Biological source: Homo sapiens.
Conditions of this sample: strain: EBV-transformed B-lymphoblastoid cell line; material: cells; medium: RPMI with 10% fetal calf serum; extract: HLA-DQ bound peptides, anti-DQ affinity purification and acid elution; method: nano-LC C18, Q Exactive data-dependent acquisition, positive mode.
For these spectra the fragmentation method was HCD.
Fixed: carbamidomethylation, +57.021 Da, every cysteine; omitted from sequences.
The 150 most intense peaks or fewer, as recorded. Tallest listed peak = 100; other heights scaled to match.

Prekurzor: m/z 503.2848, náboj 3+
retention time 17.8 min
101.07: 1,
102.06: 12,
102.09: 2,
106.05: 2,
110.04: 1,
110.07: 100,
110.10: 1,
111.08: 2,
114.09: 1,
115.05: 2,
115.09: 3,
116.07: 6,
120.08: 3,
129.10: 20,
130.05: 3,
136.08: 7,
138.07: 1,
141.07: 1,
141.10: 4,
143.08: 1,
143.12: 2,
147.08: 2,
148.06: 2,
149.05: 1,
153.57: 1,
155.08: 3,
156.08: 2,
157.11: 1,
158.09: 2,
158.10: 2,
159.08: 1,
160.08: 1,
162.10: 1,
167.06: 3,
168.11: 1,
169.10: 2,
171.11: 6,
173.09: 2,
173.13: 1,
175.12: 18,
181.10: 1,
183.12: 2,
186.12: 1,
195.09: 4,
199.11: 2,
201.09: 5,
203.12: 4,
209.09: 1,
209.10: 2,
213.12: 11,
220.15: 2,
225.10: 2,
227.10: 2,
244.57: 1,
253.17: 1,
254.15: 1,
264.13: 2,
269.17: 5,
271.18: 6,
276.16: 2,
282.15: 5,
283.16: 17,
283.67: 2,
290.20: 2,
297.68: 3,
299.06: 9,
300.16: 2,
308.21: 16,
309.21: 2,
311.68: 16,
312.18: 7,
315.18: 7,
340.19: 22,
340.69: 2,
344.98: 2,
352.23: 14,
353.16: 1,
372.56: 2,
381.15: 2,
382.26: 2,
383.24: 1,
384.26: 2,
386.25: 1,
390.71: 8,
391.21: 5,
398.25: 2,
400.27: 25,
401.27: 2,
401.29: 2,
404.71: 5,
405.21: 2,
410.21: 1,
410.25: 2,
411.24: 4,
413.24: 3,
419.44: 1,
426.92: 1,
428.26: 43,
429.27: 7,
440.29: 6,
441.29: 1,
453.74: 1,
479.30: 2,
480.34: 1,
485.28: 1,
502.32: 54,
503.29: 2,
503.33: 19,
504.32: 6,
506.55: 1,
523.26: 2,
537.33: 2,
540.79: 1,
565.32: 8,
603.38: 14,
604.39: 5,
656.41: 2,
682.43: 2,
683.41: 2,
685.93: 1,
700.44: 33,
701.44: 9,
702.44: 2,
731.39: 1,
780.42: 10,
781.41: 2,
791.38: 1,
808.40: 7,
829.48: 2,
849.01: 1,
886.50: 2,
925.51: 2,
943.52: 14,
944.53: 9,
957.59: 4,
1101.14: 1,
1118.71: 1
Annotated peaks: 175.12 (y1), 401.29 (y3), 603.38 (y5), 700.44 (y6), 829.48 (y7), 886.50 (y8), 943.52 (y9), 540.79 (y10^2), 315.18 (b3), 158.09 (b3^2), 428.26 (b4), 565.32 (b5), 283.16 (b5^2), 311.68 (b6^2), 340.19 (b7^2), 808.40 (b8), 404.71 (b8^2), 157.11 (y1-18), 271.18 (y2-17), 384.26 (y3-17), 682.43 (y6-18), 683.41 (y6-17), 925.51 (y9-18), 410.25 (b4-18), 411.24 (b4-17), 791.38 (b8-17), 400.27 (a4), 537.33 (a5), 780.42 (a8), 115.05 (int(GG)), 141.07 (int(AS-18)), 159.08 (int(AS)), 171.11 (int(PT-28)), 181.10 (int(PT-18)), 195.09 (int(HG)), 199.11 (int(PT)), 209.09 (int(EP-18)), 227.10 (int(EP)), 282.15 (int(PTT-18)), 300.16 (int(PTT)), 381.15 (int(HGGE)), 413.24 (int(PTTI)), 102.06 (imm(E)), 110.07 (imm(H)), 111.08 (imm(H)+i), 283.67 (b5^2+i), 312.18 (b6^2+i), 340.69 (b7^2+i), 401.27 (a4+i), 405.21 (b8^2+i), 429.27 (b4+i), 604.39 (y5+i), 701.44 (y6+i), 702.44 (y6+2i), 944.53 (y9+i)
Peptide: RASLHGGEPTTIIR [0.99]
Mods: none | Calculated mass: 1506.8267 Da | Mass error: +3.9 ppm | Explained intensity: 60% | From protein: Nidogen-1 (NID1, P14543) | Position in protein: 1004-1017 | Species: Homo sapiens | Neutral mass: 1506.833 Da